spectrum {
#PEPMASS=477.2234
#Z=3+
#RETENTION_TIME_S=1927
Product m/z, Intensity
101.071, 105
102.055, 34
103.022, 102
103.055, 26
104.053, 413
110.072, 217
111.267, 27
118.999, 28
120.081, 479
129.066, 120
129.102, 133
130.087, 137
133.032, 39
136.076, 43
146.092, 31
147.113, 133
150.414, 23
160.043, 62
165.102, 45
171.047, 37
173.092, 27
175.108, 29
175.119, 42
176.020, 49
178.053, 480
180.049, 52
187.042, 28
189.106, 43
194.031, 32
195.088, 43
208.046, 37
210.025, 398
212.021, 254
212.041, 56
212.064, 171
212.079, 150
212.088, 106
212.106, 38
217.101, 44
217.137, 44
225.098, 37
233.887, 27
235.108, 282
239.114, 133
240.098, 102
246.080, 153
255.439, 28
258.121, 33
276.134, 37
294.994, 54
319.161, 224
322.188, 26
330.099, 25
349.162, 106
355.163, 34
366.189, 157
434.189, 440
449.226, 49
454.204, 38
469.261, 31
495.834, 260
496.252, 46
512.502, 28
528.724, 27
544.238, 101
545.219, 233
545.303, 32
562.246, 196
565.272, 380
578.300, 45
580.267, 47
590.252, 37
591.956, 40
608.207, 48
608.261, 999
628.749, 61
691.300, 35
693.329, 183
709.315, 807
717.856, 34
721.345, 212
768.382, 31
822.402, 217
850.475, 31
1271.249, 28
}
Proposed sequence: HGPGQMLFQN(deam)GDK
Certainty: near certain, 99%
Runners-up: none found
Formula: C61H92N18O20S | Monoisotopic mass: 1428.6456 Da | Error: +1.9 ppm | Backbone bonds with an ion: 9 of 12 | Measured neutral mass: 1428.648 Da | Order not shown by the fragments: H1-G2, P3-G4, G11-D12
Peak labels: 147.113 = y(1) | 319.161 = y(3) | 434.189 = y(4) | 562.246 = y(5) | 709.315 = y(6) | 355.163 = y(6)^2 | 822.402 = y(7) | 195.088 = b(2) | 349.162 = b(4) | 239.114 = b(5)^2 | 608.261 = b(6) | 721.345 = b(7) | 129.102 = y(1)-H2O | 130.087 = y(1)-NH3 | 544.238 = y(5)-H2O | 545.219 = y(5)-NH3 | 691.300 = y(6)-H2O | 590.252 = b(6)-H2O | 580.267 = a(6) | 276.134 = FQ internal | 101.071 = Q immonium | 104.053 = M immonium | 110.072 = H immonium | 120.081 = F immonium

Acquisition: This one is from Homo sapiens. Conditions of this sample: strain: U2OS; material: cells; method: Q Exactive HF; fraction: F2. The digest was prepared with trypsin. Fragmented using HCD.